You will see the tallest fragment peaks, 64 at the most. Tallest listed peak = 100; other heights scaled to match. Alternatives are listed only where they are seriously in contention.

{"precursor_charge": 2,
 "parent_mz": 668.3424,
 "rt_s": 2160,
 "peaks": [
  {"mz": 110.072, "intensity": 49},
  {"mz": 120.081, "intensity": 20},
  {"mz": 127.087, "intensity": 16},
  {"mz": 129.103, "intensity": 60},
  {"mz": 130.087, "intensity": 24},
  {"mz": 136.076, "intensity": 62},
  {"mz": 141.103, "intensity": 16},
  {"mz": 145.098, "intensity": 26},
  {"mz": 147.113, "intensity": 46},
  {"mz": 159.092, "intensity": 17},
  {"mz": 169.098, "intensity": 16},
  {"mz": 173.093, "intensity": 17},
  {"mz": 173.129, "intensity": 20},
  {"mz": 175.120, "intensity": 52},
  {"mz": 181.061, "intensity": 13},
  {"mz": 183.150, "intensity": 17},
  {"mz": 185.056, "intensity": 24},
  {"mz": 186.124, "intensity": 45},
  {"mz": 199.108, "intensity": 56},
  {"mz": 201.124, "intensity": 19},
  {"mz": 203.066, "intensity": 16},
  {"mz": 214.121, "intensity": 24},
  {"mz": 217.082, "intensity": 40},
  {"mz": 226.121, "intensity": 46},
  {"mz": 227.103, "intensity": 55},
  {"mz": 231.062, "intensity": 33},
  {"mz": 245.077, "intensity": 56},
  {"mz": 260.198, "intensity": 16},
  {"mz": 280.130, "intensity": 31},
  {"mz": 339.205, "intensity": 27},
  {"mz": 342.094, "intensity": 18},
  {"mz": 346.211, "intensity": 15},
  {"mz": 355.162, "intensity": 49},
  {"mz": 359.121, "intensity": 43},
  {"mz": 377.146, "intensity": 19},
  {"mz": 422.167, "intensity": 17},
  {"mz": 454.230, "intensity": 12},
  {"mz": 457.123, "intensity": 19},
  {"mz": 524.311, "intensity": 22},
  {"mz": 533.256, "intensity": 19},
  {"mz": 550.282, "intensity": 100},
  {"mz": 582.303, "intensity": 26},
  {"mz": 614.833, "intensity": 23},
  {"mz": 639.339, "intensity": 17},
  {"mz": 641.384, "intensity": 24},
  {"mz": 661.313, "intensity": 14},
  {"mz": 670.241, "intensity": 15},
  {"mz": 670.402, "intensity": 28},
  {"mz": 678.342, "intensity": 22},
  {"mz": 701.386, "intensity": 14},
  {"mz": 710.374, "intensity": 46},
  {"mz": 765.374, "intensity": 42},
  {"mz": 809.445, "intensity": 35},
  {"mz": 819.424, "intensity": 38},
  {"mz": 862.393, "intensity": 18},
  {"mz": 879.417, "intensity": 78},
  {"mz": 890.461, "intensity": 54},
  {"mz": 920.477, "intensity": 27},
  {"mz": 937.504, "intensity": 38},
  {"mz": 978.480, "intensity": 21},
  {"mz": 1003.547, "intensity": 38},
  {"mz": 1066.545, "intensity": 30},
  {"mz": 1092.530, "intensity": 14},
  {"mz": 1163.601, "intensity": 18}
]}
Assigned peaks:
147.113  y1
260.198  y2
524.311  y4
639.339  y5
710.374  y6
809.445  y7
937.504  y8
1066.545  y9
1163.601  y10
582.303  y10 2+
173.093  b2
129.103  y1-H2O
130.087  y1-NH3
920.477  y8-NH3
145.098  a2
355.162  internal PEQ
454.230  internal PEQV
136.076  Y immonium
Proposed sequence: ATPEQVADYTLK [secure]
Elemental formula: C59H94N14O21 | Calculated monoisotopic mass: 1334.6718 Da | Precursor mass error: -1.2 ppm | Matched intensity: 29% | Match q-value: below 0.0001 | Measured neutral mass: 1334.670 Da | Order not shown by the fragments: A1-T2, Y9-T10

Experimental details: Proteins were subjected to digestion with trypsin. Dissociation method: HCD.